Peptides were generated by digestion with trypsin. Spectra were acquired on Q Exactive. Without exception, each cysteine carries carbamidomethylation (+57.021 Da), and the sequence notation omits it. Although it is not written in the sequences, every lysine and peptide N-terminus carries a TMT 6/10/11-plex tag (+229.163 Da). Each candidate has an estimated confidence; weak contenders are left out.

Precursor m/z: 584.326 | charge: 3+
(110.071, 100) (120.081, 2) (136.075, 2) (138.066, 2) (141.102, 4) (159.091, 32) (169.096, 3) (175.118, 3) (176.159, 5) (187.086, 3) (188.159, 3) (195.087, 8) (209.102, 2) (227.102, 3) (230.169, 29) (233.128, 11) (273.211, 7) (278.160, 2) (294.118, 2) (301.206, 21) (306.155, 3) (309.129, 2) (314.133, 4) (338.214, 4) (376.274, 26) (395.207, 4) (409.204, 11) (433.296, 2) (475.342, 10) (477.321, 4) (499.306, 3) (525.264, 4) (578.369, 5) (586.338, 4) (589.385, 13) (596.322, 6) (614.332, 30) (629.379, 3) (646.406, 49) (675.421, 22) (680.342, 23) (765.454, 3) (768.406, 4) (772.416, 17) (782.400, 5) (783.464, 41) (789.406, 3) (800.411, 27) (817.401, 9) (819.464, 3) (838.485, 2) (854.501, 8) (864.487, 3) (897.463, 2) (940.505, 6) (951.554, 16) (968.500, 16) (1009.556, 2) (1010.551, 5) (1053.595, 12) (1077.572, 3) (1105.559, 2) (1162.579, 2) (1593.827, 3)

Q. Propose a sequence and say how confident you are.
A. APESWPAHGNVK
Est. probability: 0.99

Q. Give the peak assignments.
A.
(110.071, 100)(immonium H) (120.081, 2)(?) (136.075, 2)(?) (138.066, 2)(?) (141.102, 4)(internal PA-28) (159.091, 32)(immonium W) (169.096, 3)(internal PA) (175.118, 3)(?) (176.159, 5)(?) (187.086, 3)(?) (188.159, 3)(?) (195.087, 8)(internal HG) (209.102, 2)(internal AH) (227.102, 3)(internal PE) (230.169, 29)(cleaved tag) (233.128, 11)(?) (273.211, 7)(a1) (278.160, 2)(?) (294.118, 2)(?) (301.206, 21)(b1) (306.155, 3)(internal PAH) (309.129, 2)(internal HGN) (314.133, 4)(internal PES) (338.214, 4)(?) (376.274, 26)(y1) (395.207, 4)(?) (409.204, 11)(?) (433.296, 2)(?) (475.342, 10)(y2) (477.321, 4)(?) (499.306, 3)(a3) (525.264, 4)(?) (578.369, 5)(?) (586.338, 4)(a4) (589.385, 13)(y3) (596.322, 6)(b4-18) (614.332, 30)(b4) (629.379, 3)(y4-17) (646.406, 49)(y4) (675.421, 22)(?) (680.342, 23)(?) (765.454, 3)(?) (768.406, 4)(?) (772.416, 17)(a5) (782.400, 5)(b5-18) (783.464, 41)(y5) (789.406, 3)(?) (800.411, 27)(b5) (817.401, 9)(?) (819.464, 3)(?) (838.485, 2)(?) (854.501, 8)(y6) (864.487, 3)(?) (897.463, 2)(b6) (940.505, 6)(a7) (951.554, 16)(y7) (968.500, 16)(b7) (1009.556, 2)(?) (1010.551, 5)(?) (1053.595, 12)(?) (1077.572, 3)(?) (1105.559, 2)(b8) (1162.579, 2)(b9) (1593.827, 3)(?)